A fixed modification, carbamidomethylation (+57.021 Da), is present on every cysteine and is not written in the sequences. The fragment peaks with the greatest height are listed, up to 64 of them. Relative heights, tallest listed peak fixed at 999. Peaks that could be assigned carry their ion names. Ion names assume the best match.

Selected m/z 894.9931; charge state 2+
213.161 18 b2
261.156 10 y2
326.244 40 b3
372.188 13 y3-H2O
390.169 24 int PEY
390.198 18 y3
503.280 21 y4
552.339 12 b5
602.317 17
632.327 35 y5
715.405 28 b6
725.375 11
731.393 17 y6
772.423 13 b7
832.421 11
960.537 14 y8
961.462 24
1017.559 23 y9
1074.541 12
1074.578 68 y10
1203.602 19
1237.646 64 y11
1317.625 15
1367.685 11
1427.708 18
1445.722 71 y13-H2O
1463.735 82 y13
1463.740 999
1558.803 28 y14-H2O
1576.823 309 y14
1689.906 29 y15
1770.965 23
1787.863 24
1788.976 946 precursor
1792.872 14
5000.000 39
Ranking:
#1 VLLPEYGGTKVEIENK (confident)
Molecular formula: C81H133N19O26 | Theoretical neutral mass: 1787.9669 Da | Explained intensity: 60% | Bond coverage: 12 of 15 | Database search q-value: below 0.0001 | Measured neutral mass: 1787.972 Da | Order not shown by the fragments: P4-E5, T9-K10, N15-K16

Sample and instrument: The sample comes from Adineta vaga. The sample: material: whole animal soluble protein extract. Proteins were digested with trypsin. What were the spectra measured on? timsTOF Pro.